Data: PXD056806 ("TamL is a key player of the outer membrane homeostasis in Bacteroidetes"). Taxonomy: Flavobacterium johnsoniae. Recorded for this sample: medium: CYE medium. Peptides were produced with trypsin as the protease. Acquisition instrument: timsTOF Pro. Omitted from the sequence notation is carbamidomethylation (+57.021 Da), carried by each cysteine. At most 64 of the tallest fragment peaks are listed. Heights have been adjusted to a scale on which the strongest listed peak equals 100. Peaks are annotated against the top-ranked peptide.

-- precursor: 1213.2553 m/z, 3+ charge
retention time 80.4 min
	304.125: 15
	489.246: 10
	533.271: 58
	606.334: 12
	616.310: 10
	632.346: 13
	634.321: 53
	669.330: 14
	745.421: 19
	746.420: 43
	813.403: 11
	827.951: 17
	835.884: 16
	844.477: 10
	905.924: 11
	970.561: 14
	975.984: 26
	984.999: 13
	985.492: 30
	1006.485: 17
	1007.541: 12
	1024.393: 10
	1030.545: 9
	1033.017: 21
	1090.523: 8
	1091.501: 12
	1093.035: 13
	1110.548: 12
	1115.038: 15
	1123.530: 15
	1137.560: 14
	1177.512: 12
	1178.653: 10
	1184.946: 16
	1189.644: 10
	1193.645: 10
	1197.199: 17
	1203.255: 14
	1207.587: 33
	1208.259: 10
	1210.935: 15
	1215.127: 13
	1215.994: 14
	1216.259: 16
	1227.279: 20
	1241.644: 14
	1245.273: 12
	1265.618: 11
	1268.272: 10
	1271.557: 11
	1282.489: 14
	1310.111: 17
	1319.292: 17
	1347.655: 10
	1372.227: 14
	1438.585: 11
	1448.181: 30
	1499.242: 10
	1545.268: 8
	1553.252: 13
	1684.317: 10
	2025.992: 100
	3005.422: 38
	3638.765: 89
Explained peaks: 632.346 = y6, 745.421 = y7 +L, 844.477 = y8 +V, 1007.541 = y9 +Y, 984.999 = y18^2, 2025.992 = y19 +G, 1265.618 = y24^2, 1553.252 = y29^2, 533.271 = b5, 634.321 = b6 +T, 975.984 = y18-H2O^2, 616.310 = b6-H2O, 813.403 = b8-NH3, 1090.523 = b10-H2O, 1091.501 = b10-NH3, 1207.587 = parent-NH3^3
ID: NSALFTPVDYFAQSAGPTQFTSDANYVLVSNNAK [good, 90%]
Modified residues: none; Formula: C163H241N41O54; Calculated mass: 3636.7373 Da; Precursor mass error: +1.9 ppm; Bonds covered: 9 of 33; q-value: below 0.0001; Protein match: Outer membrane protein beta-barrel domain-containing protein (Fjoh_0072, A5FNV8); Organism: Flavobacterium johnsoniae; Precursor neutral mass: 3636.744 Da